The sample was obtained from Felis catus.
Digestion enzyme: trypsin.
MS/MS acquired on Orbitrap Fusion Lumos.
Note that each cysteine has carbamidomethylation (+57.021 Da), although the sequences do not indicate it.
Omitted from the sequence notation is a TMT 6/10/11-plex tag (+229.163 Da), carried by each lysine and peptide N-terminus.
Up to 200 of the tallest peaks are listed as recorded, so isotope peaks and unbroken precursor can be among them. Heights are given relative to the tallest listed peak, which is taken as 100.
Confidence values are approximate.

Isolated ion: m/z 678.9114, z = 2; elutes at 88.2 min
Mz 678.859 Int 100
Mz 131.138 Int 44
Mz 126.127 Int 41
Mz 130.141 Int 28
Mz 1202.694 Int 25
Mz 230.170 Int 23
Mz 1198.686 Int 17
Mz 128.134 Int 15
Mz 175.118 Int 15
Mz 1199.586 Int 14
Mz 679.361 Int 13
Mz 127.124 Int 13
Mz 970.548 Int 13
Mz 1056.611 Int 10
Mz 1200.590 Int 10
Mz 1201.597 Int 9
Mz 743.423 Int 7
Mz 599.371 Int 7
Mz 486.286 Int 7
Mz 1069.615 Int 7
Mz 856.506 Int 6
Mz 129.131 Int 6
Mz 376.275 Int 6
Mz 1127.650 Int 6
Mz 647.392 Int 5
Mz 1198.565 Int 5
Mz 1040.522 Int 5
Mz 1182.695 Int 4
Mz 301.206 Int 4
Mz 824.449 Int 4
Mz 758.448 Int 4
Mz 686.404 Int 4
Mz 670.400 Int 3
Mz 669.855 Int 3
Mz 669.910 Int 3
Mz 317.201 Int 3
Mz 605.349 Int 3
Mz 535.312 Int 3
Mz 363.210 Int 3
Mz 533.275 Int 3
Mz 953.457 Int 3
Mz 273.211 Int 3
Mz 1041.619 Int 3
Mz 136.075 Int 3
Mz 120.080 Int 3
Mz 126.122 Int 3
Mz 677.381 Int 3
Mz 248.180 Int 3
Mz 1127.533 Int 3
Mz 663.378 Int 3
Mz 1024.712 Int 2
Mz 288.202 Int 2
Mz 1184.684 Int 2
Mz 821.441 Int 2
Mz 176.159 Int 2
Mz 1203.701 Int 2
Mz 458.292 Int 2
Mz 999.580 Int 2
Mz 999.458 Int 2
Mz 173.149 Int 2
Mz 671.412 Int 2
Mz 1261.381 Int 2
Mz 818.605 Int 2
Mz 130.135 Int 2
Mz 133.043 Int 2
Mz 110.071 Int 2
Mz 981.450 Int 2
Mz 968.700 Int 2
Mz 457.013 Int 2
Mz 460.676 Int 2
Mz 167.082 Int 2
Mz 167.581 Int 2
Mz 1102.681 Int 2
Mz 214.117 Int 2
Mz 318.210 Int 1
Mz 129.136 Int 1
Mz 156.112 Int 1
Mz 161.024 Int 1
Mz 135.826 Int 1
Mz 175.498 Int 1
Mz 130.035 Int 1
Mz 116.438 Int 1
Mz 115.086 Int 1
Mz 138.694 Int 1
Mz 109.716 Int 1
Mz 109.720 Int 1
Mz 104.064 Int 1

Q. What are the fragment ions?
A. 175.118 y1; 288.202 y2; 671.412 y6; 758.448 y7; 1056.611 y10; 301.206 b1; 486.286 b3; 599.371 b4; 686.404 b5; 743.423 b6; 856.506 b7; 970.548 b8; 1069.615 b9; 1182.695 b10; 273.211 a1; 458.292 a3; 1041.619 a9; 669.910 precursor-H2O^2+; 670.400 precursor-NH3^2+; 230.170 whole tag; 126.122 reporter ion; 126.127 reporter ion; 127.124 reporter ion; 128.134 reporter ion; 129.131 reporter ion; 129.136 reporter ion; 130.135 reporter ion; 130.141 reporter ion; 131.138 reporter ion

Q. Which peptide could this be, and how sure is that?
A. AGQISGLNVLR (99%)

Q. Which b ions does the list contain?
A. b1, b3, b4, b5, b6, b7, b8, b9 and b10.

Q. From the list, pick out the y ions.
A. y1, y2, y6, y7 and y10.

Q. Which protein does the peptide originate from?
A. Stress-70 protein, mitochondrial (HSPA9, A0ABI7Z9Y6), residues 208 to 218.

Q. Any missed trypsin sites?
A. No site was missed.